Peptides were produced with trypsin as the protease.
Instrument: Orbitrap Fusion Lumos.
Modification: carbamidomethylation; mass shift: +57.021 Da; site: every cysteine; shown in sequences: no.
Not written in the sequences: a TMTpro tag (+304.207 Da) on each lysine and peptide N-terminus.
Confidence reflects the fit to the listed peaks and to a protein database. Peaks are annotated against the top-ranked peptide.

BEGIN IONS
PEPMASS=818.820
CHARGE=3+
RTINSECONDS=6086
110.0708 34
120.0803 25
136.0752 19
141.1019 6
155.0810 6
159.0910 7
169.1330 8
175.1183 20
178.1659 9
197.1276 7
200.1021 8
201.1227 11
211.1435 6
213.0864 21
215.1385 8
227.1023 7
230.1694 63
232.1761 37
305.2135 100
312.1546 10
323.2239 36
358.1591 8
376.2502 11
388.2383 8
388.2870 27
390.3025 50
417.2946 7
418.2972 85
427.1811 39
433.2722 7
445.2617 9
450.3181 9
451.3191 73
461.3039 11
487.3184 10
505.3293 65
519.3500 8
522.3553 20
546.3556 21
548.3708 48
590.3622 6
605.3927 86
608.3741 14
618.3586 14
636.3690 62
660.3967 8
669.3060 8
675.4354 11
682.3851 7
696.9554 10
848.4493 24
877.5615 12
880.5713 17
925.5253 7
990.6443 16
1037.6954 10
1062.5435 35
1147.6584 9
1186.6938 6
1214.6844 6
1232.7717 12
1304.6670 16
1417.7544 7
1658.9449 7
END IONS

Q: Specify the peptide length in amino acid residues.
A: Number of residues: 14.

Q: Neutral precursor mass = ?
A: The calculation (m/z − 1.00728) × 3 returns 2453.438 Da.

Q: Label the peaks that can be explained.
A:
ion	m/z
y1 +K	451.32
y2 +P	548.37
y3 +G	605.39
y4 +K	1037.70
y4^2	519.35
y7^2 +LEL	696.96
b1 +I	418.30
b2 +S	505.33
b3 +M	636.37
b5 +PD	848.45
b7 +VD	1062.54
b9 +LE	1304.67
b10 +L	1417.75
b11^2 +K	925.53
b2-18	487.32
b3-18	618.36
a1	390.30
a3	608.37
GP internal	155.08
PD internal	213.09
PDV internal	312.15
DLE internal	358.16
PDVD internal	427.18
PDVDLE internal	669.31
ELK internal	675.44
cleaved tag	305.21

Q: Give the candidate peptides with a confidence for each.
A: ISMPDVDLELKGPK
Conf.: 0.99
Other possibilities: none

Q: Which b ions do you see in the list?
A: b1, b2, b3, b5, b7, b9, b10 and b11.